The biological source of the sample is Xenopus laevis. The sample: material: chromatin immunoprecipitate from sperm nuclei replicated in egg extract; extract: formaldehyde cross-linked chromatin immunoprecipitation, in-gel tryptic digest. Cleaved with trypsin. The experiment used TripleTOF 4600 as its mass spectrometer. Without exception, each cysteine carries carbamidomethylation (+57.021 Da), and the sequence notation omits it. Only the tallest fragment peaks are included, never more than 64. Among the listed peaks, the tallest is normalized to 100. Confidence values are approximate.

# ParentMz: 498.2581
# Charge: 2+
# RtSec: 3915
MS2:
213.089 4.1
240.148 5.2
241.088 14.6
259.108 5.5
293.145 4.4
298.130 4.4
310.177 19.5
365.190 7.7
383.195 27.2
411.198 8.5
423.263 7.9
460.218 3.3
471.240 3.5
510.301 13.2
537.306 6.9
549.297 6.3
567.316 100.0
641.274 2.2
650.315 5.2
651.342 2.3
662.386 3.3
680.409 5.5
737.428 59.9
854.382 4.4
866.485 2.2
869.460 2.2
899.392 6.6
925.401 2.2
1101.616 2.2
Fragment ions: y2 (310.177), y3 (423.263), y4 (510.301), y5 (567.316), y6 (680.409), y7 (737.428), y8 (866.485), y2-NH3 (293.145), y5-H2O (549.297), y6-H2O (662.386), b2-H2O (241.088), b4-H2O (411.198)
Peptide call: EEGIGSLYK
Reliability: 0.99
Modifications: none; Chemical formula: C44H70N10O16; Cleavages seen: 7 of 8; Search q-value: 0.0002; Stretches of unproven order: Y8-K9